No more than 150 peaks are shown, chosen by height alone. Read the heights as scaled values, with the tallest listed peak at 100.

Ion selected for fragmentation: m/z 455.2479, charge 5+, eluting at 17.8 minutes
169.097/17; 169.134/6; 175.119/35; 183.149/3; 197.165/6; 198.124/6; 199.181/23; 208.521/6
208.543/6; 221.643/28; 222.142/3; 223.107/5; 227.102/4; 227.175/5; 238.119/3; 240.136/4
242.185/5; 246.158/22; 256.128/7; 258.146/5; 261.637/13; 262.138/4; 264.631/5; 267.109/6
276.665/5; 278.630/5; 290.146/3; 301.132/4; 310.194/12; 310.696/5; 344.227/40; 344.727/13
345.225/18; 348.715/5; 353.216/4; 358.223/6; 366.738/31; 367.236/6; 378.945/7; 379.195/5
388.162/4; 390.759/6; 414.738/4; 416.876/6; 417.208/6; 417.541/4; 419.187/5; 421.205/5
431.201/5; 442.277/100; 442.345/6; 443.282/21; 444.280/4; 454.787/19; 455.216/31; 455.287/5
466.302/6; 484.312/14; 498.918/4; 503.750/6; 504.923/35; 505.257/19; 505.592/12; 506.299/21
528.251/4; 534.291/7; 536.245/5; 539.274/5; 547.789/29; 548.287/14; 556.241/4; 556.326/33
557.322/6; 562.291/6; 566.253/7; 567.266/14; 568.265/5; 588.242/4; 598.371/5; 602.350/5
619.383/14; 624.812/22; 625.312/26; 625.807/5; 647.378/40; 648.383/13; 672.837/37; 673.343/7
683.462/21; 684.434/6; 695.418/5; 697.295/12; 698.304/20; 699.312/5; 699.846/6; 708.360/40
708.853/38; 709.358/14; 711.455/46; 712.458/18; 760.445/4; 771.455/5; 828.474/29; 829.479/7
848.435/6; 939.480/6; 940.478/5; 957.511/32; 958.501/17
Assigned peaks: 175.12 [y1], 246.16 [y2], 345.23 [y3], 442.28 [y4], 221.64 [y4++], 556.33 [y5], 771.46 [y7], 828.47 [y8], 414.74 [y8++], 957.51 [y9], 547.79 [y10++], 672.84 [y12++], 708.36 [y13++], 504.92 [y14+++], 227.18 [b2], 484.31 [b4], 647.38 [b5], 539.27 [y10-NH3++], 699.85 [y13-NH3++], 169.13 [b3-H2O++], 466.30 [b4-H2O], 199.18 [a2], 619.38 [a5], 169.10 [int(PA)], 238.12 [int(PAS-H2O)], 240.14 [int(KE-H2O)], 242.19 [int(LK)], 256.13 [int(PAS)], 258.15 [int(KE)], 267.11 [int(HE)], 301.13 [int(YH)], 388.16 [int(SYH)], 421.21 [int(KEY)], 534.29 [int(LKEY)], 443.28 [y4 13C], 505.26 [y14+++ 13C], 505.59 [y14+++ 13C2], 548.29 [y10++ 13C], 648.38 [b5 13C], 673.34 [y12++ 13C], 829.48 [y8 13C]
Suggested sequence: LLKEYLPASYHEGSKNPVAR (99%)
Mods: none
Formula: C103H162N28O30
Precursor error: +0.9 ppm
Explained intensity: 52%
Backbone bonds with an ion: 15 of 19
Order taken from the database: K3-E4, S9-Y10, S14-K15

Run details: Digestion: trypsin. Peptides were fragmented with HCD and the spectra were recorded on Q Exactive.